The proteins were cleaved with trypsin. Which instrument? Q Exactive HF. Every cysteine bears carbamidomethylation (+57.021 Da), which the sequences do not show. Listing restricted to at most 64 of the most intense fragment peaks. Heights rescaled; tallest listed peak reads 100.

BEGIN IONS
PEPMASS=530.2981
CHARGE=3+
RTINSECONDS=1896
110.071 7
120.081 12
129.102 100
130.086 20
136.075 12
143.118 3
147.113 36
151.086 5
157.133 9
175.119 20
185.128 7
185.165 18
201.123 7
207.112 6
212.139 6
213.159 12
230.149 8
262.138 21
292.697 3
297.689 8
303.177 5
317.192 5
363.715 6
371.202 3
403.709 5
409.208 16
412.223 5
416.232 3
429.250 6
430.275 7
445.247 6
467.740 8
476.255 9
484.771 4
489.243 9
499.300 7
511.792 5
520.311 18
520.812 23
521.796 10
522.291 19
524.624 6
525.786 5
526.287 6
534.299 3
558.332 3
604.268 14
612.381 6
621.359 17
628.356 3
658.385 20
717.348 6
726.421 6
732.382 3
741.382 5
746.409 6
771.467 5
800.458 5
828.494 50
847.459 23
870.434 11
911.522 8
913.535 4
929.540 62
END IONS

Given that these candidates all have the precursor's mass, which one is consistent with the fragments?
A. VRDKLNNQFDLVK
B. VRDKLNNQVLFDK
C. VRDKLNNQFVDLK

Option B: VRDKLNNQVLFDK. Ion matches (b and y): 8 for A, 12 for B and 8 for C.

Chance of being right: 99%
Fragment matches:
147.113 → y1
262.138 → y2
409.208 → y3
522.291 → y4
621.359 → y5
371.202 → b3
499.300 → b4
612.381 → b5
726.421 → b6
363.715 → b6++
484.771 → b8++
534.299 → b9++
129.102 → y1-H2O
130.086 → y1-NH3
120.081 → b2-NH3++
297.689 → b5-H2O++
412.223 → b7-NH3++
476.255 → b8-NH3++
525.786 → b9-NH3++
524.624 → p-NH3+++
526.287 → b9-NH3++ iso1